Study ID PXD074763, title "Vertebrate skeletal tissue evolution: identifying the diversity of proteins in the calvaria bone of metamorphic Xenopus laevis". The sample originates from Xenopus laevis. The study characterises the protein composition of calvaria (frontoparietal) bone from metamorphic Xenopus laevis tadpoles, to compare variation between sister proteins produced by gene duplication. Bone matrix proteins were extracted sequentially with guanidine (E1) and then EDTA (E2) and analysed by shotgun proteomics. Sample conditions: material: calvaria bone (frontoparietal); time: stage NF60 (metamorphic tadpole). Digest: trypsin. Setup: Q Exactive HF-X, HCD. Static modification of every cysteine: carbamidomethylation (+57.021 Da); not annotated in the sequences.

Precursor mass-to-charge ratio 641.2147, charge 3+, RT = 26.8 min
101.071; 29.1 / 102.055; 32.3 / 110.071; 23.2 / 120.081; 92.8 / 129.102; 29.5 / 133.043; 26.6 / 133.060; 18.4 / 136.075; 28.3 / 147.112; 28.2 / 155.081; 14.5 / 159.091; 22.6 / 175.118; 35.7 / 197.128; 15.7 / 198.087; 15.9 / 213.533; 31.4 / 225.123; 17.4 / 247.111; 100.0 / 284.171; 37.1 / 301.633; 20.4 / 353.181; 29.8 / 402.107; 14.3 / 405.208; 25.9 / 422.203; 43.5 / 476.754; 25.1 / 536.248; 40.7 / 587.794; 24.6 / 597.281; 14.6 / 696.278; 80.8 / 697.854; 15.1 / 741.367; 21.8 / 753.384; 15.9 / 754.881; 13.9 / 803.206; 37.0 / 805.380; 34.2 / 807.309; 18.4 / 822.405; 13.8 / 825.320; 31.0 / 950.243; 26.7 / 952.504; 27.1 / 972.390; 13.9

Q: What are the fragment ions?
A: y1 175.118, y3 405.208, y4 536.248, y5 696.278, y6 825.320, y7 972.390, b6 803.206, b6^2 402.107, b7 950.243, y6-18 807.309, immonium E 102.055, immonium H 110.071, immonium F 120.081, immonium C(cam) 133.043

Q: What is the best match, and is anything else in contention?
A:
1. DCCHDDM[Oxidation]FECMTER, probability 0.99